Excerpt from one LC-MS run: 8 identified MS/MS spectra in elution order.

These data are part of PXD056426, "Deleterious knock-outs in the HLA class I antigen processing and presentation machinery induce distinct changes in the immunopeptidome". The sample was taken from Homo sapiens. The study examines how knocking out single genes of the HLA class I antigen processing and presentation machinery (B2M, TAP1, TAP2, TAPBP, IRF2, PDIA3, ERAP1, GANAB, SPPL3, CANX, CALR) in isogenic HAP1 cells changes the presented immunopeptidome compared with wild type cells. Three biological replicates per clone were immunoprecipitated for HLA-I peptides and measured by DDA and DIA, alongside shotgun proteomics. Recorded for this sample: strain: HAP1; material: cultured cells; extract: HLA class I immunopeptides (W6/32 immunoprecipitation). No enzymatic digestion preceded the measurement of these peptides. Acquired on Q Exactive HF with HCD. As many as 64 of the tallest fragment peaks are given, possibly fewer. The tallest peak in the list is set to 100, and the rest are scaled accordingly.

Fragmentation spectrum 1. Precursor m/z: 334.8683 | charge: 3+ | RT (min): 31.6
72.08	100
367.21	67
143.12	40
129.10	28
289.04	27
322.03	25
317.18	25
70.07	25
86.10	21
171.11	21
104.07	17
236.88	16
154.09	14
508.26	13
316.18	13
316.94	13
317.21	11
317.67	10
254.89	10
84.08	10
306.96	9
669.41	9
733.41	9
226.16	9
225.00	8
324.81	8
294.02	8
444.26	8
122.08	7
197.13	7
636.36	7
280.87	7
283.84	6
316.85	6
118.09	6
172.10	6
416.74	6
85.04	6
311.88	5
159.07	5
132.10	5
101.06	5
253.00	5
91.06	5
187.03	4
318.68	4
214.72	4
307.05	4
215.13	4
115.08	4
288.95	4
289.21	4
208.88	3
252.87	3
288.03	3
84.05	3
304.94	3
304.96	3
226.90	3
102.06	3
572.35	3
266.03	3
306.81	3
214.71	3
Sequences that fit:
#1 VAVPKSM(+15.99)RV (prob. 99%)
PTMs: oxidation on M7
Intensity explained: 47%
Annotation: 118.09 is y1 +V | 508.26 is y4 +SM(+15.99)R | 636.36 is y5 +K | 318.68 is y5^2 | 733.41 is y6 +P | 367.21 is y6^2 | 416.74 is y7^2 +V | 171.11 is b2 +VA | 444.26 is y4-CH4SO | 572.35 is y5-CH4SO | 669.41 is y6-CH4SO | 143.12 is a2 | 197.13 is int. VP | 226.16 is int. PK | 70.07 is imm. P | 72.08 is imm. V | 84.08 is imm. K-NH3

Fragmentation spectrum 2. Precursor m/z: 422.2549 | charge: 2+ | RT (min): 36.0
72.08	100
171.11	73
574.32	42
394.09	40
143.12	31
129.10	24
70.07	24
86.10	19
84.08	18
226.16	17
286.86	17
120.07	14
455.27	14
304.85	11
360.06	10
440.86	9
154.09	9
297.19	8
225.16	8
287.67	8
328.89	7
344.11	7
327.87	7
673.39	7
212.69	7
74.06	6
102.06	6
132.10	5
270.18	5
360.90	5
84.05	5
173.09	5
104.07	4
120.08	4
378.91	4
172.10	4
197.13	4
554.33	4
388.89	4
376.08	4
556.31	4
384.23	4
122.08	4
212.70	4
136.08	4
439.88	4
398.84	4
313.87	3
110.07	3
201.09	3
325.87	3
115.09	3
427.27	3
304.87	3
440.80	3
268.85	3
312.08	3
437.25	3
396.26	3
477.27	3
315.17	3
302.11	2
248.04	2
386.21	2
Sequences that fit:
#1 VAVPKASAT (prob. 99%)
PTMs: none
Intensity explained: 58%
Annotation: 120.07 is y1 +T | 477.27 is y5 | 574.32 is y6 +P | 287.67 is y6^2 | 673.39 is y7 +V | 171.11 is b2 +VA | 270.18 is b3 +V | 102.06 is y1-H2O | 173.09 is y2-H2O | 556.31 is y6-H2O | 143.12 is a2 | 197.13 is int. VP | 226.16 is int. PK | 297.19 is int. PKA | 384.23 is int. PKAS | 396.26 is int. AVPK | 455.27 is int. PKASA | 70.07 is imm. P | 72.08 is imm. V | 74.06 is imm. T | 84.08 is imm. K-NH3

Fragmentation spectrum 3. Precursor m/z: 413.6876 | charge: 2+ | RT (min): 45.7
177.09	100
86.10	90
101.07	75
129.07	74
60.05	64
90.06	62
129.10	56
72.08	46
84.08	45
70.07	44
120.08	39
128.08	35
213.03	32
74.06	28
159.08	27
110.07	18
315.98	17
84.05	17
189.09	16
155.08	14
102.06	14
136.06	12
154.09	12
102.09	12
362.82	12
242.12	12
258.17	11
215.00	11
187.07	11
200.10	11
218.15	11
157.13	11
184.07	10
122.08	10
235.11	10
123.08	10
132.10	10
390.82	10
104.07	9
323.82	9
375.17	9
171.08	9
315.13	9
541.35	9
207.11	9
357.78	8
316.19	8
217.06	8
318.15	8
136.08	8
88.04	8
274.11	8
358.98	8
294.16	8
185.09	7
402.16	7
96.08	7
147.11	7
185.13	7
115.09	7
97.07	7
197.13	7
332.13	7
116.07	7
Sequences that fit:
#1 GAADSFTSA (prob. 99%)
PTMs: none
Intensity explained: 39%
Annotation: 90.06 is y1 +A | 177.09 is y2 +S | 129.07 is b2 +GA | 200.10 is b3 +A | 315.13 is b4 +D | 402.16 is b5 +S | 159.08 is y2-H2O | 101.07 is a2 | 274.11 is int. ADS | 60.05 is imm. S | 74.06 is imm. T | 88.04 is imm. D | 120.08 is imm. F

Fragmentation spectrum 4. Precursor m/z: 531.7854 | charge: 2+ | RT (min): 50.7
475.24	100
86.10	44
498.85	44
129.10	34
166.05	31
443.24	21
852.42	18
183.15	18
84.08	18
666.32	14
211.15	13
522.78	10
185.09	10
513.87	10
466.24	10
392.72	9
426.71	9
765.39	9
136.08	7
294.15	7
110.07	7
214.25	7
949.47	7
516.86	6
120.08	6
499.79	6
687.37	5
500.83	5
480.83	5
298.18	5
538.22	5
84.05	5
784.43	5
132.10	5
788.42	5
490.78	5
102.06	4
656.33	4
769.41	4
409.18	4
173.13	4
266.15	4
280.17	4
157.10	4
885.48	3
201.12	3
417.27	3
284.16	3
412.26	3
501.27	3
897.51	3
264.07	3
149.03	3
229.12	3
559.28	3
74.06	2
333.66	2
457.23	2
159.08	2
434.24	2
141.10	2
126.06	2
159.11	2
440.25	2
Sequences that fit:
#1 LPSVKEDKM(+15.99) (prob. 99%)
PTMs: oxidation on M9
Intensity explained: 68%
Annotation: 166.05 is y1 +M(+15.99) | 294.15 is y2 +K | 409.18 is y3 +D | 538.22 is y4 +E | 666.32 is y5 +K | 333.66 is y5^2 | 765.39 is y6 +V | 852.42 is y7 +S | 426.71 is y7^2 | 949.47 is y8 +P | 475.24 is y8^2 | 211.15 is b2 +LP | 298.18 is b3 +S | 769.41 is b7 | 897.51 is b8 +K | 788.42 is y7-CH4SO | 885.48 is y8-CH4SO | 443.24 is y8-CH4SO^2 | 466.24 is y8-H2O^2 | 280.17 is b3-H2O | 440.25 is b8-H2O^2 | 183.15 is a2 | 499.79 is precursor-CH4SO^2 | 522.78 is precursor-H2O^2 | 157.10 is int. PS-CO | 185.09 is int. PS | 266.15 is int. PSV-H2O | 284.16 is int. PSV | 412.26 is int. PSVK | 501.27 is int. KEDK | 656.33 is int. PSVKED | 84.05 is imm. E-H2O | 84.08 is imm. K-NH3 | 86.10 is imm. L/I | 102.06 is imm. E

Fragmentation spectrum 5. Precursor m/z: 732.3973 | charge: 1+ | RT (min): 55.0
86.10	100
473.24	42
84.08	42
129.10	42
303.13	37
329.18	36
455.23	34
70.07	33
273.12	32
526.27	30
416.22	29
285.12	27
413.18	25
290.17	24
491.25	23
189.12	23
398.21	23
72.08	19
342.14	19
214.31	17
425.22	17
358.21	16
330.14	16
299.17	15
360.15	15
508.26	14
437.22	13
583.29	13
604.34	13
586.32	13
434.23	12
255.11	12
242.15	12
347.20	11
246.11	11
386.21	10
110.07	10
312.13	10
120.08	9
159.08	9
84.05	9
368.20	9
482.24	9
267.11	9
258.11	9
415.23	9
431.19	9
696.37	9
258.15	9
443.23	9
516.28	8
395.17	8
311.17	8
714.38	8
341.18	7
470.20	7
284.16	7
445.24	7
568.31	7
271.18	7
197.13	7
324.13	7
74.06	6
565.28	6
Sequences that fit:
#1 GAIGSGTGI (prob. 99%)
PTMs: none
Intensity explained: 50%
Annotation: 189.12 is y2 +GI | 290.17 is y3 +T | 347.20 is y4 +G | 434.23 is y5 +S | 491.25 is y6 +G | 604.34 is y7 +I | 242.15 is b3 +GAI | 299.17 is b4 +G | 386.21 is b5 +S | 443.23 is b6 +G | 329.18 is y4-H2O | 416.22 is y5-H2O | 473.24 is y6-H2O | 586.32 is y7-H2O | 368.20 is b5-H2O | 425.22 is b6-H2O | 526.27 is b7-H2O | 583.29 is b8-H2O | 271.18 is a4 | 358.21 is a5 | 415.23 is a6 | 714.38 is precursor-H2O | 159.08 is int. GT | 246.11 is int. SGT | 258.15 is int. IGS | 303.13 is int. GSGT | 74.06 is imm. T | 86.10 is imm. L/I

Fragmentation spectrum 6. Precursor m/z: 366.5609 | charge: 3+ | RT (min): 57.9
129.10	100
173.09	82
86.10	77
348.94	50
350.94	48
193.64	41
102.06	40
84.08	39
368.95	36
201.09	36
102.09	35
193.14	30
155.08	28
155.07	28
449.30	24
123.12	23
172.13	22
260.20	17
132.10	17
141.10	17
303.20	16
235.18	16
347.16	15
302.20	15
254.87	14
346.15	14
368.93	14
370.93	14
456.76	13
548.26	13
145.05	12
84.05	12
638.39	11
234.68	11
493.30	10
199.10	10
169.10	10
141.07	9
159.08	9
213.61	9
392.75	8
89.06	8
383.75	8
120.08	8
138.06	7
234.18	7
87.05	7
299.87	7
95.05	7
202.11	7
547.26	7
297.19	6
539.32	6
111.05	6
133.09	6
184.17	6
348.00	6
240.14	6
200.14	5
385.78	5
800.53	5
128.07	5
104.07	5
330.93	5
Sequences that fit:
#1 AEPAKELVKL (prob. 90%)
PTMs: none
Intensity explained: 32%
Annotation: 132.10 is y1 +L | 260.20 is y2 +K | 800.53 is y7 | 449.30 is y8^2 +P | 299.87 is y8^3 | 201.09 is b2 +AE | 240.14 is b5-H2O^2 | 173.09 is a2 | 297.19 is int. PAK | 539.32 is int. PAKEL | 638.39 is int. PAKELV | 84.05 is imm. E-H2O | 84.08 is imm. K-NH3 | 86.10 is imm. L/I | 102.06 is imm. E

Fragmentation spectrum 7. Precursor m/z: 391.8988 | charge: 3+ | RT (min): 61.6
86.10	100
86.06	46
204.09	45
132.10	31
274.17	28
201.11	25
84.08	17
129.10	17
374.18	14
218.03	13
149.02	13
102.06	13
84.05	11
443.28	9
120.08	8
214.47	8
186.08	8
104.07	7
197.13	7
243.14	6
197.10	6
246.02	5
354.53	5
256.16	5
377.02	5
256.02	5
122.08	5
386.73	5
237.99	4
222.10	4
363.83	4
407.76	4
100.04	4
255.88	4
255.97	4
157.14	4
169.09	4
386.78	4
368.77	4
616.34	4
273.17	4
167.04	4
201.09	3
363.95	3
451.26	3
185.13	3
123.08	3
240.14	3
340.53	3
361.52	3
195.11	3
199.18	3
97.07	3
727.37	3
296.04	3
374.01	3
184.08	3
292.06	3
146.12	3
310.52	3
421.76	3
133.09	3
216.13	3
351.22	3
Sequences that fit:
#1 KETEKIIAEL (prob. 90%)
PTMs: none
Intensity explained: 32%
Annotation: 132.10 is y1 +L | 616.34 is b5 | 421.76 is b7^2 +II | 243.14 is y2-H2O | 240.14 is b2-H2O | 84.05 is imm. E-H2O | 84.08 is imm. K-NH3 | 86.10 is imm. L/I | 102.06 is imm. E

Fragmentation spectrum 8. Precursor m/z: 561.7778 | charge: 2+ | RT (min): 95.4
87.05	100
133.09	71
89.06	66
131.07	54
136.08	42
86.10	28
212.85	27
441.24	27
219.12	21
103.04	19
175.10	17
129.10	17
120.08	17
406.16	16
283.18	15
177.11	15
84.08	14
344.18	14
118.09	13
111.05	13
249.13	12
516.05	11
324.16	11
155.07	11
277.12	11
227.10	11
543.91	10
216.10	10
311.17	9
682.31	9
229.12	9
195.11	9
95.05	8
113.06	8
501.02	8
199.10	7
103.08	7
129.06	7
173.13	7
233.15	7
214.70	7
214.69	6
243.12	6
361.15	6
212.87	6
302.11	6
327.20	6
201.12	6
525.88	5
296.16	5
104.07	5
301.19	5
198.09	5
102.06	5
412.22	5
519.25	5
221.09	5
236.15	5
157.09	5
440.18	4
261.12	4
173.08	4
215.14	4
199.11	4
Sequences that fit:
#1 FEEIYPPEV (prob. 99%)
PTMs: none
Intensity explained: 24%
Annotation: 118.09 is y1 +V | 344.18 is y3 +PE | 441.24 is y4 +P | 277.12 is b2 +FE | 406.16 is b3 +E | 519.25 is b4 +I | 682.31 is b5 +Y | 229.12 is y2-H2O | 249.13 is a2 | 324.16 is int. PPE | 86.10 is imm. L/I | 102.06 is imm. E | 120.08 is imm. F | 136.08 is imm. Y